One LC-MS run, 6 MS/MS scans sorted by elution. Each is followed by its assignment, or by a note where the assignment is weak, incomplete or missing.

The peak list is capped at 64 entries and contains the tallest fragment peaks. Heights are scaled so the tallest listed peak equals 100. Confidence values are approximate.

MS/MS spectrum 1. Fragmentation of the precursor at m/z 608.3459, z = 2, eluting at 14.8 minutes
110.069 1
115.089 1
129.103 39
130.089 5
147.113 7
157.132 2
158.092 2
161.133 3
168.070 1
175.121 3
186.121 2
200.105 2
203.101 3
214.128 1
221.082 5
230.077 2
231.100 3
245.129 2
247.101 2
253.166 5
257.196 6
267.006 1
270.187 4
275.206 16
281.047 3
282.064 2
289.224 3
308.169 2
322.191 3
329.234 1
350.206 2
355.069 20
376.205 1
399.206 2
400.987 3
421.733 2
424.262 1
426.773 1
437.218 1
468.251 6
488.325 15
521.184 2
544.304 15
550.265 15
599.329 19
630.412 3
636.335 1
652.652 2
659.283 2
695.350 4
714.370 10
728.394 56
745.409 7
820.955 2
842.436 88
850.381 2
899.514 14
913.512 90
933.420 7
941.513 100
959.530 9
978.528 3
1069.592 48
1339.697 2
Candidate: no reliable match
Neutral mass: 1214.677 Da

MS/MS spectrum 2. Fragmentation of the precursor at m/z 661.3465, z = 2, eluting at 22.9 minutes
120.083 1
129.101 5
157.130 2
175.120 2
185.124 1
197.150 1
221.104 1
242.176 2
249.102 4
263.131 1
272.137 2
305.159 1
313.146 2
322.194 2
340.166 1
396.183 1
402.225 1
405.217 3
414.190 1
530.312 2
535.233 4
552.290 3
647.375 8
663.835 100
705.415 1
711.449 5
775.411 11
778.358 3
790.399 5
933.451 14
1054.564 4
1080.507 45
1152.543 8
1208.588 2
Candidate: IKFE[Methyl]MEQNLR
Confidence in the match: 85%
Not ruled out: none
Modifications: methylation on E4 | Formula: C58H96N16O17S | Neutral mass: 1320.678 Da
Peaks accounted for: F immonium at 120.08, y1 at 175.12, y4 at 530.31, y6 at 790.40, y7 at 933.45, y8 at 1080.51, y9 at 1208.59

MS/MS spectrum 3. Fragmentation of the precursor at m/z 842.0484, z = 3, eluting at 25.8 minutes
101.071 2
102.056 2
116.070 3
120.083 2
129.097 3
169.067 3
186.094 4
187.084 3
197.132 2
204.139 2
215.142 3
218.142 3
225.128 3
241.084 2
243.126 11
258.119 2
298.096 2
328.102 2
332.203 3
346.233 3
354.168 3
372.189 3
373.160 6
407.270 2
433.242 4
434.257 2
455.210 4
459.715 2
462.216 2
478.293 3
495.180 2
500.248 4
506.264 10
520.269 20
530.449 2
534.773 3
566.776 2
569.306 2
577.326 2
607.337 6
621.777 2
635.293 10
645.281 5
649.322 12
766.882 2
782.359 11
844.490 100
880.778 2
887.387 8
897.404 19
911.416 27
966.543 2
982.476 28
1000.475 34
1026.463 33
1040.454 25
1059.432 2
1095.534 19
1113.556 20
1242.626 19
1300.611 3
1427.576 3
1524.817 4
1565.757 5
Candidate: unassigned
Neutral mass: 2523.123 Da

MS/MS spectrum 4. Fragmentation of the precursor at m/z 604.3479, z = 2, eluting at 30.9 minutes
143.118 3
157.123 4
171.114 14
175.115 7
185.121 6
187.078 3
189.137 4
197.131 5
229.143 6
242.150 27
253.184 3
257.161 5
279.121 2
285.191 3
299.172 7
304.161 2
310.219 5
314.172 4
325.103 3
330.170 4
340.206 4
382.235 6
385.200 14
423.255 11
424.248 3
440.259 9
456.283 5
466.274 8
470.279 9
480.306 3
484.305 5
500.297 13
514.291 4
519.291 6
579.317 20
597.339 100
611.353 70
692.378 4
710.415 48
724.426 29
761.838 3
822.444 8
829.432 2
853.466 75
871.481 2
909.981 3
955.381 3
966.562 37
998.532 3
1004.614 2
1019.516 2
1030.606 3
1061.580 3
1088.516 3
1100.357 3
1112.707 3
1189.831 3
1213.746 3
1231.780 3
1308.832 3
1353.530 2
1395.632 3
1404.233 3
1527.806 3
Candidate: GLALEIPPLD[Methyl]R
Confidence in the match: 55%
Not ruled out: GLALE[Methyl]IPPLDR [30%]
The site of the modification is ambiguous.
Neutral mass: 1206.681 Da
Peaks accounted for (best match): a2 at 143.12, b2 at 171.11, b3 at 242.15, y2 at 304.16, int. ALE at 314.17, b5-H2O at 466.27, y4 at 514.29, y5 at 611.35, y6 at 724.43, y7 at 853.47, y8 at 966.56

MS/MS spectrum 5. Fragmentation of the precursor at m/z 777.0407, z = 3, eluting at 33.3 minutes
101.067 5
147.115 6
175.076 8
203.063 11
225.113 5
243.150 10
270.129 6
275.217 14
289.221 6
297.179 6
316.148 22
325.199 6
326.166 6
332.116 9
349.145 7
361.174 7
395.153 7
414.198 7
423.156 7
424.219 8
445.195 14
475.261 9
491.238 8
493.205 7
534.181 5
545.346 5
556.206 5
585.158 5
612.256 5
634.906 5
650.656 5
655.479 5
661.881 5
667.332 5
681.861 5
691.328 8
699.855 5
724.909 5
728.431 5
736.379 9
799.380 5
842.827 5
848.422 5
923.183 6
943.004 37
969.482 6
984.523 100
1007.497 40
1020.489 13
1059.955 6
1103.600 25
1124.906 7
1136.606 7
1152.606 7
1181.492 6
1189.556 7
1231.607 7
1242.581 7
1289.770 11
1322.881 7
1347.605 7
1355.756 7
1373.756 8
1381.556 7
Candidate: SDLEM[Oxidation]QYETLQEELMALK[Methyl]K
Confidence in the match: 25%
Not ruled out: SDLEM[Oxidation]QYETLQE[Methyl]ELMALKK [5%]; SDLEM[Oxidation]QYETLQEE[Methyl]LMALKK [5%]
The site of the modification is ambiguous.
Neutral mass: 2328.100 Da
Peaks accounted for (best match): y1 at 147.12, b2 at 203.06, y2 at 289.22, b3 at 316.15, b4 at 445.20, y16^2 at 1007.50, y9 at 1103.60

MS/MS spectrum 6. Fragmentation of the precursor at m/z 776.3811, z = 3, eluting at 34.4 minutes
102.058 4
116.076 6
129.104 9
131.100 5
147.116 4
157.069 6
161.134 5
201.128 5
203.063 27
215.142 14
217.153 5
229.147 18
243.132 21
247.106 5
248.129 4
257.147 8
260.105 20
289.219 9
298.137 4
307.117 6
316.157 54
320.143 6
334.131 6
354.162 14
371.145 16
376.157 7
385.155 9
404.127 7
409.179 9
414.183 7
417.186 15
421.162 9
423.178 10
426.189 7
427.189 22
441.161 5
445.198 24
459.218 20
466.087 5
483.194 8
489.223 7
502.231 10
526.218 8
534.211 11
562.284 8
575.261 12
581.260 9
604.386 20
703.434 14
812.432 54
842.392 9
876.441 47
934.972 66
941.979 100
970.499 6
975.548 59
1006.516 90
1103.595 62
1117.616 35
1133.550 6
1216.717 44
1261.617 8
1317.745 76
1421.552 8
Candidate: SDLEMQYE[Methyl]TLQEELMALK[Methyl]K
Confidence in the match: 80%
Not ruled out: none
Neutral mass: 2326.121 Da
Peaks accounted for: b2 at 203.06, int. LE at 243.13, int. MQ at 260.11, y2 at 289.22, b3-H2O at 298.14, b4-H2O at 427.19, b4 at 445.20, int. LEMQ at 502.23, y5 at 604.39, y13^2 at 812.43, y15^2 at 941.98, y8 at 975.55, y16^2 at 1006.52, y9 at 1103.60, y10 at 1216.72, y11 at 1317.75

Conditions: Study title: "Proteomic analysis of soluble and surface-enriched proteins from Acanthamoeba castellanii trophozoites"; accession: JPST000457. The study profiles proteins of Acanthamoeba castellanii trophozoites to find candidates for immunodiagnosis and host infection. Soluble and surface-enriched protein fractions were separated by SDS-PAGE, and excised gel bands were analysed by LC-MS/MS. Trophozoite soluble and surface-enriched protein fractions separated by SDS-PAGE; excised bands in-gel digested; peptides analysed by nanoESI LC-MS/MS. The sample: organism: Acanthamoeba castellanii; material: trophozoite cells; method: SDS-PAGE gel bands, nanoESI LC-MS/MS. The peptides result from digestion with trypsin.